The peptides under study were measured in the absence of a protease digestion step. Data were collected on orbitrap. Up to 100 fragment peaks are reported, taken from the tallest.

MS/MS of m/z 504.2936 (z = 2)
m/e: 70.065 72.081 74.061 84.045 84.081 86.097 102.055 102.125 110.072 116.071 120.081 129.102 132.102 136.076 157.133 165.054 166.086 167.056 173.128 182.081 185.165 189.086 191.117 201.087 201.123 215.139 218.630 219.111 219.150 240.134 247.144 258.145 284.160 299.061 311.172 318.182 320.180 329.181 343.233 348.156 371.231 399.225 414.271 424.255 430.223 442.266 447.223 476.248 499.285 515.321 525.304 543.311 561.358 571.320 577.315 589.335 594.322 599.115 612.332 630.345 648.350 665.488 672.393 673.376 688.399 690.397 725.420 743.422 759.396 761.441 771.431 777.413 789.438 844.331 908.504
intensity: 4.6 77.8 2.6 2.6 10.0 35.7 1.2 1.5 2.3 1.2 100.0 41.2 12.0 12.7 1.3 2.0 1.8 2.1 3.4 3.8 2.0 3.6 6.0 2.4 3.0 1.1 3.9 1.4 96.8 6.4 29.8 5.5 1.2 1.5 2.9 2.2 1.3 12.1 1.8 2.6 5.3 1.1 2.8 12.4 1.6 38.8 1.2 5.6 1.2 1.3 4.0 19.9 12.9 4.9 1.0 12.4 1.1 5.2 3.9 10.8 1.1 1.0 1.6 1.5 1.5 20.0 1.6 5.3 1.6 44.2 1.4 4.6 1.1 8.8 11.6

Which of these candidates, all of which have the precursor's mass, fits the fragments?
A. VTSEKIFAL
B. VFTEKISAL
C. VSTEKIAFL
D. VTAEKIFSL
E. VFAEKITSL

Answer: E
The matched b and y ions number 3 for A, 4 for B, 2 for C, 4 for D and 11 for E.

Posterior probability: 99%
Peak assignments: [(72.081, "imm(V)"), (74.061, "imm(T)"), (84.045, "imm(E-H2O)"), (84.081, "imm(K-NH3)"), (86.097, "imm(L/I)"), (102.055, "imm(E)"), (120.081, "imm(F)"), (132.102, "y1"), (189.086, "internal TS"), (191.117, "internal FA-CO"), (201.087, "internal AE"), (201.123, "y2-H2O"), (215.139, "internal IT"), (219.111, "internal FA"), (219.150, "a2"), (240.134, "internal EK-H2O"), (247.144, "b2"), (258.145, "internal EK"), (311.172, "internal AEK-H2O"), (318.182, "b3"), (320.180, "y3"), (329.181, "internal AEK"), (343.233, "internal KIT"), (348.156, "internal FAE"), (442.266, "internal AEKI"), (447.223, "b4"), (476.248, "internal FAEK"), (561.358, "y5"), (672.393, "y6-H2O"), (673.376, "y6-NH3"), (688.399, "b6"), (690.397, "y6"), (743.422, "y7-H2O"), (761.441, "y7"), (771.431, "b7-H2O"), (789.438, "b7"), (908.504, "y8")]